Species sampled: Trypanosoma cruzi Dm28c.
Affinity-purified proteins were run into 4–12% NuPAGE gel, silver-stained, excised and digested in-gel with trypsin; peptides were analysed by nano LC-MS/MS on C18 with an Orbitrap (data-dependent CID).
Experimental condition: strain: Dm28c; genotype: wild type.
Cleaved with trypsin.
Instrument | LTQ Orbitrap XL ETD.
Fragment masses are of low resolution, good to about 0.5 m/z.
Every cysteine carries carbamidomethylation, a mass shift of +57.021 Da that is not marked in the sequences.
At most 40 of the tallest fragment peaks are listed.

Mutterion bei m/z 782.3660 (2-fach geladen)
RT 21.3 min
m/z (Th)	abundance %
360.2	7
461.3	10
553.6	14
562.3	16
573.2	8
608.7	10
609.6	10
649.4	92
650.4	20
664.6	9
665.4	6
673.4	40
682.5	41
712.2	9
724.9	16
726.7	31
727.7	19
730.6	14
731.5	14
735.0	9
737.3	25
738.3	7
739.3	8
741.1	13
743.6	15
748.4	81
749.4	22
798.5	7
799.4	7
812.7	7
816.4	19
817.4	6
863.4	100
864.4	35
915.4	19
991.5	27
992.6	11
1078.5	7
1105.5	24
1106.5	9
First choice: AEEENKDVSTTANR
ID confidence: 0.99
Close rivals: -
PTMs: none | Calculated mass: 1562.7172 Da | Precursor error: +0.1 ppm | Explained intensity: 70% | Backbone bonds with an ion: 9 of 13 | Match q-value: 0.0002 | Measured neutral mass: 1562.717 Da | Order not shown by the fragments: A1-E2, A12-R14
Peak identities:
y3 +ANR 360.2
y4 +T 461.3
y5 +T 562.3
y6 +S 649.4
y7 +V 748.4
y8 +D 863.4
y9 +K 991.5
y10 +N 1105.5
y12++ +EE 682.5
b5 573.2
b7 +KD 816.4
b8 +V 915.4
b7-H2O 798.5
y12-H2O++ or a6 673.4
y6 M+1 650.4
y7 M+1 749.4
b7 M+1 817.4
y8 M+1 864.4
y9 M+1 992.6
y10 M+1 1106.5